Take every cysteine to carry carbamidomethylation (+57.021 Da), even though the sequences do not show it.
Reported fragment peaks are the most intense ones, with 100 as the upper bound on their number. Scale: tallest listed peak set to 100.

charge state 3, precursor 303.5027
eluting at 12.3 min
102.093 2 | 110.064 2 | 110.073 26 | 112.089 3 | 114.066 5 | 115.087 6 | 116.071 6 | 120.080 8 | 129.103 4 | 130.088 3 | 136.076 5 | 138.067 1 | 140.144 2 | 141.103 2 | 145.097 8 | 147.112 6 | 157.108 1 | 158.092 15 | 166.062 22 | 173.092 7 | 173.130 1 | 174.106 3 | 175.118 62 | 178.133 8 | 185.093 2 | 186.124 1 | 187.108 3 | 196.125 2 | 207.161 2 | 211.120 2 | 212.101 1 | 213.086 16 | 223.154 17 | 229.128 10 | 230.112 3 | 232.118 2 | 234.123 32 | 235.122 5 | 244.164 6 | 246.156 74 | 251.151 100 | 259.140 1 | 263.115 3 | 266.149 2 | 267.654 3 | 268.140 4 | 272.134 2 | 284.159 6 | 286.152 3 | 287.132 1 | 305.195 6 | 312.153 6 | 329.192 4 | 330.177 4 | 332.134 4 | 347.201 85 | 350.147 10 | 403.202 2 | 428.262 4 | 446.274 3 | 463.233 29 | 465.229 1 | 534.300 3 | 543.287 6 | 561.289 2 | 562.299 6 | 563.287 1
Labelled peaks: 175.118 [y1]; 246.156 [y2]; 347.201 [y3]; 174.106 [y3^2+]; 446.274 [y4]; 561.289 [y5]; 251.151 [b2]; 463.233 [b4]; 232.118 [b4^2+]; 562.299 [b5]; 157.108 [y1-H2O]; 158.092 [y1-NH3]; 229.128 [y2-NH3]; 329.192 [y3-H2O]; 330.177 [y3-NH3]; 428.262 [y4-H2O]; 543.287 [y5-H2O]; 223.154 [a2]; 534.300 [a5]; 145.097 [internal TA-CO]; 173.092 [internal TA]; 185.093 [internal PD-CO]; 213.086 [internal PD]; 312.153 [internal PDV]; 350.147 [internal HPD]; 110.073 [H immonium]
Potential peptides:
1. LHPDVTAR 0.99
Mods: none
Formula: C39H65N13O12
Calculated monoisotopic mass: 907.4876 Da
Mass error: -1.4 ppm
Bond coverage: 6 of 7
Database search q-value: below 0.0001
Precursor neutral mass: 907.486 Da
Residues the ladder does not order: L1-H2

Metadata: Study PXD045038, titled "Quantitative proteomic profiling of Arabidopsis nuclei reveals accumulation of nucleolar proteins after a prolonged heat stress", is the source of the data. Origin (species): Arabidopsis thaliana. Experimental condition: strain: Col-0; material: seedling nuclei; time: 15-day-old seedlings; medium: MS medium with 1% sucrose; extract: nuclear protein extract. For digestion, trypsin was used. Spectra were acquired on Q Exactive Plus.